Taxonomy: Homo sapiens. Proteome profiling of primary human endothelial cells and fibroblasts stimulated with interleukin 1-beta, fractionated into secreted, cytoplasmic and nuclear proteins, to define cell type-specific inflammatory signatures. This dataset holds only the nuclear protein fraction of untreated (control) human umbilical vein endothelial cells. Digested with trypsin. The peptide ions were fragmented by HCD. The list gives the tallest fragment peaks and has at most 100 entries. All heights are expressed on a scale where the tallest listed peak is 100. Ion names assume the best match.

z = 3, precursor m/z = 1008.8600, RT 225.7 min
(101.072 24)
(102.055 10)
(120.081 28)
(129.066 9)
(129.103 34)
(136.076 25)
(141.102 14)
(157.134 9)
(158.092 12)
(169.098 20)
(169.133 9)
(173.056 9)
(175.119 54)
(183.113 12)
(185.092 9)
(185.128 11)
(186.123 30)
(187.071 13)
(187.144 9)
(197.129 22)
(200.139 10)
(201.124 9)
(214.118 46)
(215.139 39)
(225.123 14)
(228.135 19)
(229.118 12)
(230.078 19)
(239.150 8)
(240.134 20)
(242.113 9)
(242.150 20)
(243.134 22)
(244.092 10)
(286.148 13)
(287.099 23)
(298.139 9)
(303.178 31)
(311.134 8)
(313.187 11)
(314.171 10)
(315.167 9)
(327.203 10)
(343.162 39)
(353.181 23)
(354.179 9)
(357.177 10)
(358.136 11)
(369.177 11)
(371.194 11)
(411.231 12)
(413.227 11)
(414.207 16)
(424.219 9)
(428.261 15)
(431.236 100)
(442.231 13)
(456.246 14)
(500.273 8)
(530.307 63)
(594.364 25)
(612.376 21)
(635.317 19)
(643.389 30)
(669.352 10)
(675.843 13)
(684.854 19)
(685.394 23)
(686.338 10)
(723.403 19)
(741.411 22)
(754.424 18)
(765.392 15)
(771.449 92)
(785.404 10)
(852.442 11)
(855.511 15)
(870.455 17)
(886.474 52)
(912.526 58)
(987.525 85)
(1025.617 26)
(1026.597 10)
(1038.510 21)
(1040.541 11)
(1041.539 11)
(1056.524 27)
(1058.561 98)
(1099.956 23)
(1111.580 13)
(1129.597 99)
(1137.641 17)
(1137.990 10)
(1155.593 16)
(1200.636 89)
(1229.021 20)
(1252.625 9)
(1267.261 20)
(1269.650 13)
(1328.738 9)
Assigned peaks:
431.236 → y3
1129.597 → y10
1058.561 → y9
771.449 → y6
1200.636 → y11
987.525 → y8
530.307 → y4
175.119 → y1
886.474 → y7
214.118 → internal VN
343.162 → internal EVN
215.139 → a2
303.178 → y2
643.389 → y5
186.123 → internal VN-CO
1056.524 → b9
594.364 → b5-H2O
101.072 → immonium Q
353.181 → b3-H2O
741.411 → b6
243.134 → b2
1038.510 → b9-H2O
612.376 → b5
242.150 → internal LQ
723.403 → b6-H2O
684.854 → b12++
230.078 → internal DN
635.317 → b11++
228.135 → internal NL
754.424 → y6-NH3
870.455 → b7
414.207 → y3-NH3
1155.593 → b10
225.123 → b2-H2O
456.246 → internal LDNL
1111.580 → y10-H2O
442.231 → internal EVNV
675.843 → b12-H2O++
286.148 → y2-NH3
187.071 → internal EG
229.118 → internal EV
158.092 → y1-NH3
371.194 → b3
413.227 → y3-H2O
1041.539 → y9-NH3
313.187 → internal VNV
852.442 → b7-H2O
1040.541 → y9-H2O
185.128 → internal LA
200.139 → internal NL-CO
244.092 → internal DQ
102.055 → a1
327.203 → internal NVL
357.177 → internal DQL
315.167 → internal AAAT
201.124 → internal EV-CO
157.134 → internal LA-CO
500.273 → internal KLEE
Call: ELQKLEEGEVNVLDNLAAATDQLVQQR selected as M+1
ID confidence: very likely, 85%
Also possible: another sequence or form - long shot, 15%
Molecular formula: C128H215N37O47 | Calculated monoisotopic mass: 3022.5571 Da | Taxon: Homo sapiens | Neutral mass: 3023.558 Da (M+1 peak) | Stretches of unproven order: E1-L2, K4-L5, G8-E9, L13-L16